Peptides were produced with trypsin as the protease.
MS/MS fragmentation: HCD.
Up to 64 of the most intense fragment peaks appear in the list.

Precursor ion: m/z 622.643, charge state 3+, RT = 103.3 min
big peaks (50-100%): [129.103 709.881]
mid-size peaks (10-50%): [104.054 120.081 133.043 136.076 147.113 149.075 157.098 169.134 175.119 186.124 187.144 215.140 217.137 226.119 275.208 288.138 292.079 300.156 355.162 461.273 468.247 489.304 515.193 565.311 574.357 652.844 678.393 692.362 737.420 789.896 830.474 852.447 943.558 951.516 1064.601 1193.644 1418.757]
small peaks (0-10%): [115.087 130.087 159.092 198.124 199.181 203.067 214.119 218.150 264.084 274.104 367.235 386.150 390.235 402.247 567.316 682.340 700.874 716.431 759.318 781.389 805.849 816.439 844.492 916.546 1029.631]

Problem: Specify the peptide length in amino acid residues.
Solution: The peptide has 15 residues.

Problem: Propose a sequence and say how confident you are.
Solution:
- (carb)-LMC(cam)PQEIVDYIADKK: 99%

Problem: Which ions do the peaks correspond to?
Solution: {"immonium M": 104.054, "a1": 129.103, "y1-NH3": 130.087, "immonium C(cam)": 133.043, "immonium Y": 136.076, "y1": 147.113, "b1": 157.098, "internal PQ-CO": 198.124, "internal PQ": 226.119, "internal MC(cam)-CO": 264.084, "y2": 275.208, "b2": 288.138, "internal MC(cam)": 292.079, "internal IAD": 300.156, "internal PQE": 355.162, "internal C(cam)PQ": 386.150, "y3": 390.235, "y4": 461.273, "internal PQEI": 468.247, "internal C(cam)PQE": 515.193, "internal PQEIV": 567.316, "y5": 574.357, "y11-NH3^2+": 652.844, "internal PQEIVD": 682.340, "y12-H2O^2+": 700.874, "y12^2+": 709.881, "y6": 737.420, "y13-NH3^2+": 781.389, "y13^2+": 789.896, "y7": 852.447, "y8": 951.516, "y9": 1064.601, "y10": 1193.644, "y12": 1418.757}